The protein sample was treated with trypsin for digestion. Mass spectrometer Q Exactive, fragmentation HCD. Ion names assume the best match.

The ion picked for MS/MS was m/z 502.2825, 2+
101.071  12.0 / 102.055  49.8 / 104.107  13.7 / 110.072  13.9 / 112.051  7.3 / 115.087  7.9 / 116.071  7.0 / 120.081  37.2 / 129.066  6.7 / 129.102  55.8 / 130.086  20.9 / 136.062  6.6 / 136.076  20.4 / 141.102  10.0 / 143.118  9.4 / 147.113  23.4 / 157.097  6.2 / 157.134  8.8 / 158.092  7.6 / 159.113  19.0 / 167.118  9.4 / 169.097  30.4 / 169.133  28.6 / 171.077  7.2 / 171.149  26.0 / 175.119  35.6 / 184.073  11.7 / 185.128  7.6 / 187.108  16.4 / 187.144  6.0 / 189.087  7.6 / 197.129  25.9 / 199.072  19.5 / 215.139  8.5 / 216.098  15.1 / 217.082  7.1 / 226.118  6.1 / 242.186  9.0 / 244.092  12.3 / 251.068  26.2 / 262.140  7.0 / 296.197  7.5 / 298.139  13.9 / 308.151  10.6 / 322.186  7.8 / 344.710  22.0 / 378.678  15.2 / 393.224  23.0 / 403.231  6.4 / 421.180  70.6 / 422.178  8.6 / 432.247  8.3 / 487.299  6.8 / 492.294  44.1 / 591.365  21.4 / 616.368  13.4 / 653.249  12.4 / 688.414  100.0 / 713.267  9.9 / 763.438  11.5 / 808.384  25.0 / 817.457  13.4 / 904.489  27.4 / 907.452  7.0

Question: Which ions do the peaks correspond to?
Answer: Imm-E at 102.055, Imm-F at 120.081, y1-NH3 at 158.092, a2 at 159.113, b2-H2O at 169.097, y1 at 175.119, b2 at 187.108, int(PVV) at 296.197, b3-H2O at 298.139, y2 at 322.186, y6++ at 344.710, y3 at 393.224, y4 at 492.294, y5 at 591.365, y6 at 688.414, y7 at 817.457, y8 at 904.489

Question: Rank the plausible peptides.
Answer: VSEPVVAFR
Match confidence: 99%

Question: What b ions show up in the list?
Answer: b2.

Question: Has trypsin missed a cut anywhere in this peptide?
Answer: None present.